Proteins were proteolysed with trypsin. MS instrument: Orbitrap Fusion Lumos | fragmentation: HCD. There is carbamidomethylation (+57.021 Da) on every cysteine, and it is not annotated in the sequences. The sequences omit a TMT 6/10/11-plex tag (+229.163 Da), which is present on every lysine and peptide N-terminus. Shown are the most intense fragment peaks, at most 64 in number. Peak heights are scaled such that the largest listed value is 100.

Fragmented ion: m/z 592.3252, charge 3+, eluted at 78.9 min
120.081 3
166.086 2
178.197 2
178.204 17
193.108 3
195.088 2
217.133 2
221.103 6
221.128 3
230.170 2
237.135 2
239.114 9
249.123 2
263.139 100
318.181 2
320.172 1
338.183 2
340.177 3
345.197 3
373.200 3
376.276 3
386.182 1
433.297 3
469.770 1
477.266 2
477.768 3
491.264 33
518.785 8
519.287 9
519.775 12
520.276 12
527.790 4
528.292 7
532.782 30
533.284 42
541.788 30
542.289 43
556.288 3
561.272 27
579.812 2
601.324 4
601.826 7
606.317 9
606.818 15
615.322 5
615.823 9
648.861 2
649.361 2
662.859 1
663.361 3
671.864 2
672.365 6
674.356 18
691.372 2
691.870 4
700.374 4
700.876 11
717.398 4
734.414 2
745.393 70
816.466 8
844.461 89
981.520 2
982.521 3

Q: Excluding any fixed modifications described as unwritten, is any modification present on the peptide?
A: No, none.

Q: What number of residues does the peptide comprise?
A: Number of residues: 14.

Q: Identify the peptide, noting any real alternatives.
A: DTDIAVHTFLGIPF
Confidence: 99%

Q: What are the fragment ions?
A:
  120.081 F immonium
  166.086 y(1)
  221.103 internal HT-H2O
  221.128 internal TF-CO
  230.170 whole tag
  237.135 internal VH
  239.114 internal HT
  249.123 internal TF
  263.139 y(2)
  318.181 internal FLG
  320.172 internal VHT-H2O
  338.183 internal VHT
  345.197 b(1)
  386.182 internal HTF
  491.264 b(7)++
  532.782 b(8)-H2O++
  541.788 b(8)++
  561.272 b(3)
  606.317 b(9)-H2O++
  615.322 b(9)++
  662.859 b(10)-H2O++
  671.864 b(10)++
  674.356 b(4)
  691.372 b(11)-H2O++
  700.374 b(11)++
  717.398 a(5)
  745.393 b(5)
  816.466 a(6)
  844.461 b(6)
  981.520 b(7)